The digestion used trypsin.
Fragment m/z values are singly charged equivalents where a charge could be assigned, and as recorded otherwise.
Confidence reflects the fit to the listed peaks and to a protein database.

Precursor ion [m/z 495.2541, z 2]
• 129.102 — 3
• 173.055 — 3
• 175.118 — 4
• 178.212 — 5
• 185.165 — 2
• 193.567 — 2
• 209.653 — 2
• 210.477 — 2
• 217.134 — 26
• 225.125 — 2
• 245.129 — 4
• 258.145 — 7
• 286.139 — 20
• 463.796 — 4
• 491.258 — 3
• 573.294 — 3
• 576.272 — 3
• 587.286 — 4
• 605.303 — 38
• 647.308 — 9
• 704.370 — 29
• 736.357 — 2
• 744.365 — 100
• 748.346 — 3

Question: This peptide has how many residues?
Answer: Residue count: 9.

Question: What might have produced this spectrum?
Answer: {"DGLVNTSQR": 0.99}

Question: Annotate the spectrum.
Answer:
175.118 → y1
491.258 → y4
605.303 → y5
704.370 → y6
173.055 → b2
286.139 → b3
587.286 → y5-H2O
258.145 → a3

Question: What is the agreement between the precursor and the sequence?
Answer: Theoretical m/z 495.2542; mass error -0.1 ppm.

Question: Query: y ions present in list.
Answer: y1, y4, y5 and y6.

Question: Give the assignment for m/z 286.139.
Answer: That peak, m/z 286.139, is b3: the first 3 residues (DGL), charge 1+.

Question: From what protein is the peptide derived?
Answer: Ubiquinone biosynthesis O-methyltransferase, mitochondrial (LOC113497927, A0A7E5VZ26, Trichoplusia ni), residues 82 to 90.